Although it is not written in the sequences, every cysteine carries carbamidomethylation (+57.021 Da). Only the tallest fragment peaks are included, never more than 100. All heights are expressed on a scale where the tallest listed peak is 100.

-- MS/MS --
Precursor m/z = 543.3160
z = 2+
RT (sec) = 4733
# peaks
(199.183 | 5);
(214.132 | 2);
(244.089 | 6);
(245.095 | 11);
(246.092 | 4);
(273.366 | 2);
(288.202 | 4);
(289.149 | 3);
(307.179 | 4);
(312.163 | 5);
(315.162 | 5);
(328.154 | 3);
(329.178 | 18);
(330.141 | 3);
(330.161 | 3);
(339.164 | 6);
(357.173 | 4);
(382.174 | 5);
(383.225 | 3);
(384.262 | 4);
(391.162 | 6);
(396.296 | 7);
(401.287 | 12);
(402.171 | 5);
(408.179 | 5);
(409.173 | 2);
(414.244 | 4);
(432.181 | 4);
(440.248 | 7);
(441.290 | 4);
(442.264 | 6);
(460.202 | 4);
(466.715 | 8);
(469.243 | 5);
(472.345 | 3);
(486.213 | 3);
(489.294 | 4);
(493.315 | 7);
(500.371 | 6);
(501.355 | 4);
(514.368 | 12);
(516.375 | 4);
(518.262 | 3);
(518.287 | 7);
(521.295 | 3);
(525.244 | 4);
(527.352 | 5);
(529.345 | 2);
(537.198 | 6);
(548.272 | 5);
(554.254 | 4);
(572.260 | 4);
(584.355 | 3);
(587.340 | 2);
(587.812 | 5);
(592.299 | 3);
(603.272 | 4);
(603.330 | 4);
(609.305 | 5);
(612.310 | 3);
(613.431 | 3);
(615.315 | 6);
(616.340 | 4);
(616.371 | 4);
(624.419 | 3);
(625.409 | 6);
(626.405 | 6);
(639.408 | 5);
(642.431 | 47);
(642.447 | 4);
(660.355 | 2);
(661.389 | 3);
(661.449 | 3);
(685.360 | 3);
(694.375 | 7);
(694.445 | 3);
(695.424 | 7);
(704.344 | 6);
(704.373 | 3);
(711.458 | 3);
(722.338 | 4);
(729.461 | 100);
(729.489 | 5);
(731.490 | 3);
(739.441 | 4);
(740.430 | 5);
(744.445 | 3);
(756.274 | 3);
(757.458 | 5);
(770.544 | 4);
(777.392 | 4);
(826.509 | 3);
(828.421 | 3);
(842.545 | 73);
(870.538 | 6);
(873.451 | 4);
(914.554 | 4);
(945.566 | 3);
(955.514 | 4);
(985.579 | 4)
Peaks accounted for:
288.202 → y_2 +LR
401.287 → y_3 +L
514.368 → y_4 +L
642.431 → y_5 +Q
729.461 → y_6 +S
842.545 → y_7 +L
244.089 → b_2 +DQ
357.173 → b_3 +L
572.260 → b_5 +SQ
685.360 → b_6 +L
384.262 → y_3-NH3
625.409 → y_5-NH3
711.458 → y_6-H2O
339.164 → b_3-H2O
554.254 → b_5-H2O
329.178 → a_3
442.264 → internal LSQL
Rank 1: DQLSQLLLR
Probability correct: 99%
Next best: n/a
Monoisotopic mass: 1084.6241 Da | Precursor error: -6.1 ppm | Intensity explained: 47% | Cleavages seen: 6 of 8 | Neutral mass: 1084.617 Da

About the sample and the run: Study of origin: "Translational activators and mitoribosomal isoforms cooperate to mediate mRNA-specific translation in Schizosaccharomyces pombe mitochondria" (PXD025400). Source species: Schizosaccharomyces pombe 927. Sample details: material: mitochondria; extract: anti-cMyc immunoprecipitate. Protease: trypsin. The data come from timsTOF Pro.